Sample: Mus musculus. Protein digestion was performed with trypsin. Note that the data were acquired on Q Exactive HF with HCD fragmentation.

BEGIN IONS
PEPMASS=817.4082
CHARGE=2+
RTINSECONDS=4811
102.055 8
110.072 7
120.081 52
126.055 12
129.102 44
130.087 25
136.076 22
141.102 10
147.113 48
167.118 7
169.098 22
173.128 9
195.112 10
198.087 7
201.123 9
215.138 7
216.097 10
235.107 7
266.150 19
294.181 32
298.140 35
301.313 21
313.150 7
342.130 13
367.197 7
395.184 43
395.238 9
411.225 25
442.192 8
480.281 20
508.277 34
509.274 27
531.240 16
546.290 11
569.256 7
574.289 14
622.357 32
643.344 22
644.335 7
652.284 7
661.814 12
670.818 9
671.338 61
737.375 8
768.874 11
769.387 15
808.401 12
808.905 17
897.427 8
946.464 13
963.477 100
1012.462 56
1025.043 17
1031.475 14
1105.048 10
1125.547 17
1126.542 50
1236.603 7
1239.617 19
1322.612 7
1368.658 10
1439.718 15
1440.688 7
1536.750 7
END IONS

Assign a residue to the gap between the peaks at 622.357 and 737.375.
They sit 115.018 apart, and that matches aspartate (D) (residue mass 115.027).

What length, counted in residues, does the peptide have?
It contains 14 residues.

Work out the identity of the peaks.
y1 +K (147.113); y2 +F (294.181); y4 +NT (509.274); y5 +I (622.357); y6 +D (737.375); y8 +PE (963.477); y9 +Y (1126.542); y10 +L (1239.617); y11 +E (1368.658); y12 +A (1439.718); y13 +P (1536.750); y13^2 (768.874); b2 +PP (195.112); b3 +A (266.150); b5 +EL (508.277); b6 +Y (671.338); b8 +PE (897.427); b9 +D (1012.462); b10 +I (1125.547); y1-18 (129.102); y1-17 (130.087); b12-18 (1322.612); a2 (167.118); a5 (480.281); a6 (643.344); parent-18^2 (808.401); parent-17^2 (808.905); int(PA-28) (141.102); int(PA) (169.098); int(NT-18) (198.087); int(NT) (216.097); int(PAE) (298.140); int(PED) (342.130); int(PAEL) (411.225); int(PEDIN) (569.256); int(PAELY) (574.289); E immonium (102.055); F immonium (120.081); Y immonium (136.076)

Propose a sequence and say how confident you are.
PPAELYPEDINTFK
Certainty: very high, 99%

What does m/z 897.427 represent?
The ion b8 gives the peak at m/z 897.427; it corresponds to the first 8 residues (PPAELYPE), charge 1+.

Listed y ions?
y1, y2, y4, y5, y6, y8, y9, y10, y11, y12 and y13.

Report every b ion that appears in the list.
b2, b3, b5, b6, b8, b9 and b10.